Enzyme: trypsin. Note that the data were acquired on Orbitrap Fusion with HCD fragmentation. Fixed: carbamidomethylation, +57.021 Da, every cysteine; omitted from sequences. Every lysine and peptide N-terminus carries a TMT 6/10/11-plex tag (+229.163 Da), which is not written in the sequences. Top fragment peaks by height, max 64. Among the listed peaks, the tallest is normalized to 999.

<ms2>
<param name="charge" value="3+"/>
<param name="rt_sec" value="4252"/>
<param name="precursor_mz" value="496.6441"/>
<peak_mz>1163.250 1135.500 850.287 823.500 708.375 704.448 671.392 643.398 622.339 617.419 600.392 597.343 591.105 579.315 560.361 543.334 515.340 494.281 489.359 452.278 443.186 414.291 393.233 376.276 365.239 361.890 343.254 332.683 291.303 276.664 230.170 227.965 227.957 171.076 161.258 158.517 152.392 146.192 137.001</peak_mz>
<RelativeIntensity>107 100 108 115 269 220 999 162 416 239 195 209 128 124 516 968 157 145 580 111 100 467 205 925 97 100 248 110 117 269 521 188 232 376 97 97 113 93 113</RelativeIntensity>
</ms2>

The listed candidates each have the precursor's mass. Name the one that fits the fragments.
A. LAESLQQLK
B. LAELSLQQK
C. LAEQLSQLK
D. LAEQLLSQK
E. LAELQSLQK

C (LAEQLSQLK).

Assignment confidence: 0.99
Ions assigned: 376.276: y1 +K, 489.359: y2 +L, 617.419: y3 +Q, 704.448: y4 +S, 343.254: b1 +L, 414.291: b2 +A, 543.334: b3 +E, 671.392: b4 +Q, 600.392: y3-NH3, 515.340: a3, 643.398: a4, 230.170: intact tag